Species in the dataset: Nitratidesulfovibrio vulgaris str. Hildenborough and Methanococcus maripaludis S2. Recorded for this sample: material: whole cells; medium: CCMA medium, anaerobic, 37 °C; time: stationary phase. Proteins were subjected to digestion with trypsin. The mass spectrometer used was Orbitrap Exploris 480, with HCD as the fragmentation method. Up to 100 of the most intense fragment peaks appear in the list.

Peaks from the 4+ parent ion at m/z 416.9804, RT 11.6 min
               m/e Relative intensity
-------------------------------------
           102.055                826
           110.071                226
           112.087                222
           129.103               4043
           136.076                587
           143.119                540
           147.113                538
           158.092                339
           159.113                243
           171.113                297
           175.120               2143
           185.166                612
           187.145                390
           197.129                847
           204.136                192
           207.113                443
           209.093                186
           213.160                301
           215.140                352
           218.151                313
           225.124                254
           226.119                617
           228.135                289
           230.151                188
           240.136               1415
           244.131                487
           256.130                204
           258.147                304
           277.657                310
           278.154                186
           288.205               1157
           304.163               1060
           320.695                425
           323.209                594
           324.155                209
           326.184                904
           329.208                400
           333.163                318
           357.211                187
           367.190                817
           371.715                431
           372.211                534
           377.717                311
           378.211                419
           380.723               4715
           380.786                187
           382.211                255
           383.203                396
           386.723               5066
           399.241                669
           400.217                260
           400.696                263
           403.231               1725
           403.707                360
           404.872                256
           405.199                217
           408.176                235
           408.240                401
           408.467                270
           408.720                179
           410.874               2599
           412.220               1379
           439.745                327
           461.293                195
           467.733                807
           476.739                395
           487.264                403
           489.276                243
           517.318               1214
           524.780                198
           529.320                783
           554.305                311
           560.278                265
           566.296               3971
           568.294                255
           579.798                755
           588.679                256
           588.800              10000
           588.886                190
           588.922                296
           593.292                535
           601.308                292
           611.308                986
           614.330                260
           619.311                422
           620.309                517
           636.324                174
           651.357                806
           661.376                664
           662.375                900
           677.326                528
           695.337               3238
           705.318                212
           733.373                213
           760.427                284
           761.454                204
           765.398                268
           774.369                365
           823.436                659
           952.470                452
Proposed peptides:
1) KKMDGQVLNPHEIR: 0.99
PTMs: none | Monoisotopic mass: 1663.8828 Da | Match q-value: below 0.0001 | Taxon: Methanococcus maripaludis | Residues whose order the peaks leave open: M3-G5, H11-E12
Fragment matches: 102.055 [immonium E] | 110.071 [immonium H] | 112.087 [immonium R-NH3] | 129.103 [b2++] | 158.092 [y1-NH3] | 175.120 [y1] | 277.657 [y4++] | 288.205 [y2] | 326.184 [y5++] | 383.203 [y6++] | 399.241 [y3-H2O] | 400.217 [y3-NH3] | 439.745 [y7++] | 489.276 [y8++] | 554.305 [y4] | 560.278 [b5] | 651.357 [y5] | 765.398 [y6]